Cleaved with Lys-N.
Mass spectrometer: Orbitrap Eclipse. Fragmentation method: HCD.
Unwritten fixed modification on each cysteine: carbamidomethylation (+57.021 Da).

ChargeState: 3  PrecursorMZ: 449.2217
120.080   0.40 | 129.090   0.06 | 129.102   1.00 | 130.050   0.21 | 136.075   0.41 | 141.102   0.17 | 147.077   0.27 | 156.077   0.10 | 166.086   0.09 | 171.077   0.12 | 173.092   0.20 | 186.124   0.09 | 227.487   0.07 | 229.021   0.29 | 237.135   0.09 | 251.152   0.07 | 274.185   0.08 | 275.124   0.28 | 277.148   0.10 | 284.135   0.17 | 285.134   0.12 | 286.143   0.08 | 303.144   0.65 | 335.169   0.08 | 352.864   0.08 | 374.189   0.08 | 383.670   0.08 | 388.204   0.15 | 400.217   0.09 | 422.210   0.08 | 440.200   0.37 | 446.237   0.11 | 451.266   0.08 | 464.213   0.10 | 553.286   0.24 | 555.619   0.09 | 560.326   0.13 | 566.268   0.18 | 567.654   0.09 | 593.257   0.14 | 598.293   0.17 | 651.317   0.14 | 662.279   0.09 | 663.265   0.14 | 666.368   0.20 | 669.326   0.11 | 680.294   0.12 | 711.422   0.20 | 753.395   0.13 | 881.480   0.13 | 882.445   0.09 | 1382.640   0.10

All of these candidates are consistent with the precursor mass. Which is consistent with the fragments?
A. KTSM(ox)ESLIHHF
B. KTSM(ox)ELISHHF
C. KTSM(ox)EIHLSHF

(A)

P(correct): 99%
Peak assignments:
imm F: 120.080
y(1): 166.086
y(4)++: 277.148
y(2)-H2O: 285.134
y(2): 303.144
b(4)-CH4SO: 400.217
y(3): 440.200
int SLIH: 451.266
b(4): 464.213
y(4): 553.286
b(5): 593.257
b(6)-H2O: 662.279
b(6)-NH3: 663.265
y(5): 666.368
b(6): 680.294
y(6): 753.395
y(7): 882.445